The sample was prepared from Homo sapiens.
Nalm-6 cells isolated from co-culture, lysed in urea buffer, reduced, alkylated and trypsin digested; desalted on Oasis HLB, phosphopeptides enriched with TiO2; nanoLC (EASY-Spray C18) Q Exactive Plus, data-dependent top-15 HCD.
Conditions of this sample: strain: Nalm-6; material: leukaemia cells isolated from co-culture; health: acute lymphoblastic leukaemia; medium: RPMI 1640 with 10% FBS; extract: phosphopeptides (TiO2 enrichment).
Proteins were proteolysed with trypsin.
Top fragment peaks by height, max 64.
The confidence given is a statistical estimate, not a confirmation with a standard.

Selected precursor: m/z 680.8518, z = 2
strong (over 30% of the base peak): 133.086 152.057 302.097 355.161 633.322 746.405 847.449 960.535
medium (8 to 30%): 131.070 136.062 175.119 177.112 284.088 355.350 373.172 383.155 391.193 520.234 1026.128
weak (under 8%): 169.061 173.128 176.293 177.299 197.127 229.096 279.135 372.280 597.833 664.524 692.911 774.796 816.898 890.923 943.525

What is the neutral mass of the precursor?
1359.689 Da; that is (m/z − 1.00728) times 2.

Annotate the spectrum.
175.119 y1 +R
391.193 y3 +SE
520.234 y4 +E
633.322 y5 +L
746.405 y6 +L
847.449 y7 +T
960.535 y8 +L
302.097 b3 +EGD
169.061 b2-H2O
284.088 b3-H2O
383.155 b4-H2O

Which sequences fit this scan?
EGDVLTLLESER
Reliability: near certain, 99%

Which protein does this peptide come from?
Small ribosomal subunit protein eS28 (RPS28, P62857), residues 52 to 63.

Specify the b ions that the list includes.
b3.

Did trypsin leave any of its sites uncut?
None were missed.